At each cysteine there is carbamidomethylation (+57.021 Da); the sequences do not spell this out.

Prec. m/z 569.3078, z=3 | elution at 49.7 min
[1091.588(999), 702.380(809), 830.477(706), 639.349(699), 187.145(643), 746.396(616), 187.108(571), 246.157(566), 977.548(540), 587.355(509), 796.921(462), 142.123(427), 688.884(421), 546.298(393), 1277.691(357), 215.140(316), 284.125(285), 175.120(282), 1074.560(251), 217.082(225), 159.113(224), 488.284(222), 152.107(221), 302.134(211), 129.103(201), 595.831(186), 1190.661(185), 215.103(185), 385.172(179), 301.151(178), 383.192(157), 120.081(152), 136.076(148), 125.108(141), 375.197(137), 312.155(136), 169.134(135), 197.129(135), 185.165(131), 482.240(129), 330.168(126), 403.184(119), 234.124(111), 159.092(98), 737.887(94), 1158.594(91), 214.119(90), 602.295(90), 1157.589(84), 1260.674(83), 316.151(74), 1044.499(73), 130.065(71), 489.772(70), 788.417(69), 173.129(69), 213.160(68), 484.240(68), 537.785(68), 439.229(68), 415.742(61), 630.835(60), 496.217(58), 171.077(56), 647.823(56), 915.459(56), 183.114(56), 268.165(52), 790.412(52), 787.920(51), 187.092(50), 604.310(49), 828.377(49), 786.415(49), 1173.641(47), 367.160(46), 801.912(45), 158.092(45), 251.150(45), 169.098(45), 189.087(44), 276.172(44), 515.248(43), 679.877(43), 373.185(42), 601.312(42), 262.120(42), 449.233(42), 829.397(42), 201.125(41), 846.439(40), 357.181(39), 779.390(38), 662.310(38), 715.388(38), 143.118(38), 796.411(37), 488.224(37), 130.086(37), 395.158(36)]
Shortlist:
1. LTDVSVNFKDVLEAR - high
Chemical formula: C75H124N20O25
Calculated monoisotopic mass: 1704.9046 Da
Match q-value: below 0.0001
Taxon: Gibberella zeae
Observed mass: 1704.902 Da
Residues the ladder does not order: none
Fragment annotation:
120.08  imm(F)
158.09  y1-NH3
159.11  internal VS-CO
169.10  internal VS-H2O
175.12  y1
185.17  internal VL-CO
187.11  internal VS
187.15  a2
189.09  internal TD-CO
197.13  b2-H2O
213.16  internal VL
214.12  internal VN
215.10  internal DV
215.14  b2
217.08  internal TD
234.12  internal NF-CO
246.16  y2
262.12  internal NF
276.17  internal FK
284.13  internal DVS-H2O
301.15  internal SVN
302.13  internal DVS
312.16  b3-H2O
316.15  internal TDV
330.17  b3
375.20  y3
403.18  internal TDVS
415.74  y7(2+)
488.28  y4
537.79  y9-NH3(2+)
546.30  y9(2+)
587.36  y5
595.83  y10(2+)
601.31  b11-NH3(2+)
630.84  y11-NH3(2+)
639.35  y11(2+)
679.88  y12-H2O(2+)
688.88  y12(2+)
702.38  y6
737.89  y13-NH3(2+)
746.40  y13(2+)
787.92  y14-H2O(2+)
788.42  y14-H2O(2+) M+1
796.92  y14(2+)
830.48  y7
977.55  y8
1074.56  y9-NH3
1091.59  y9
1173.64  y10-NH3
1190.66  y10
1260.67  y11-NH3
1277.69  y11

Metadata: Sample: Fusarium graminearum. Stress granule-enriched fraction separated by SDS-PAGE; bands excised and trypsin digested; EASY-nLC-1000 with PepMap C18, 90 min gradient; Q Exactive, positive mode, data-dependent top-10 HCD. Experimental condition: extract: stress granule-enriched fraction. The digestion used trypsin. Source instrument: Q Exactive.